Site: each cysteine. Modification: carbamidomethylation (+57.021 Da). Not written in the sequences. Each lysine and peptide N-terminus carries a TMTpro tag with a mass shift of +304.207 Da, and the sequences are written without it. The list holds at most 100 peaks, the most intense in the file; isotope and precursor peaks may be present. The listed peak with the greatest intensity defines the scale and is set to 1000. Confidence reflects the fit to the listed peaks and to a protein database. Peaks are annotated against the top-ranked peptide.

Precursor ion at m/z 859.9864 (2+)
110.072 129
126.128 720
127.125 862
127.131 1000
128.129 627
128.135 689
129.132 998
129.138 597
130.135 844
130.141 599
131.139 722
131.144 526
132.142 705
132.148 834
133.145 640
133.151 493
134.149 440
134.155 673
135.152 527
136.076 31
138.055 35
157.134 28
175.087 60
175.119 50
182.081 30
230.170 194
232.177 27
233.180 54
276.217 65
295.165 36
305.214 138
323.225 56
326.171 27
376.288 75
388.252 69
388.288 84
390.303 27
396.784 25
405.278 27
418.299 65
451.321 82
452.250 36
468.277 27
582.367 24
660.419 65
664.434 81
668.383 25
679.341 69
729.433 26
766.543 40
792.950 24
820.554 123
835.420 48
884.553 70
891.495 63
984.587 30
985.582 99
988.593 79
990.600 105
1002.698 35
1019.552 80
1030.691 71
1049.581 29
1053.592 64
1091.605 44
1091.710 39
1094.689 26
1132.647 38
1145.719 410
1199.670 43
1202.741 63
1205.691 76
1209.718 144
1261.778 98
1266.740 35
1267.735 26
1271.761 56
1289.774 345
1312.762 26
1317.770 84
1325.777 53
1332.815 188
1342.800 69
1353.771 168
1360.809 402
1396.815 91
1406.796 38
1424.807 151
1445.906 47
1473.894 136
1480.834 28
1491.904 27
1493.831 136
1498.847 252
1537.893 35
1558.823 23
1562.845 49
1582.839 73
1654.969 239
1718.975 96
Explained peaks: y1 182.081; y2 295.165; y8 835.420; b1 452.250; b2 884.553; b4 1094.689; b5 1209.718; b6 1266.740; b7 1353.771; b8 1424.807; b9 1537.893; b2-CH4SO 820.554; b4-CH4SO 1030.691; b5-CH4SO 1145.719; b6-CH4SO 1202.741; b7-CH4SO 1289.774; b7-H2O^2 668.383; b8-CH4SO 1360.809; b8-H2O 1406.796; b9-CH4SO 1473.894; a7 1325.777; a8 1396.815; prec 1718.975; Y immonium 136.076; intact tag 305.214; tag reporter 126.128; tag reporter 127.125; tag reporter 127.131; tag reporter 128.129; tag reporter 128.135; tag reporter 129.132; tag reporter 129.138; tag reporter 130.135; tag reporter 130.141; tag reporter 131.139; tag reporter 131.144; tag reporter 132.142; tag reporter 132.148; tag reporter 133.145; tag reporter 133.151; tag reporter 134.149; tag reporter 134.155; tag reporter 135.152; b6 M+1 1267.735
Interpretation: M(+15.99)KPLDGSALY 85%
Modifications: oxidation on M1
Chemical formula: C65[13C]14H129N13[15N]4O22S
Calculated mass: 1717.9570 Da
Precursor mass error: +0.7 ppm
Explained intensity: 80%
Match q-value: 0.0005
Precursor neutral mass: 1717.958 Da

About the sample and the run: The sample comes from Homo sapiens. Heart tissue reduced/alkylated (TCEP, chloroacetamide), SP3 Lys-C/trypsin digestion, TiO2 then Fe-NTA phosphopeptide enrichment, TMTpro labelling, high-pH reversed-phase fractionation into 12 fractions, nanoLC C18 on Q Exactive HF-X, DDA top15 HCD. The peptides come from proteins digested with trypsin. Data acquired on Q Exactive HF-X. Processing: isotope clusters collapsed and converted to charge 1; other peaks left as measured.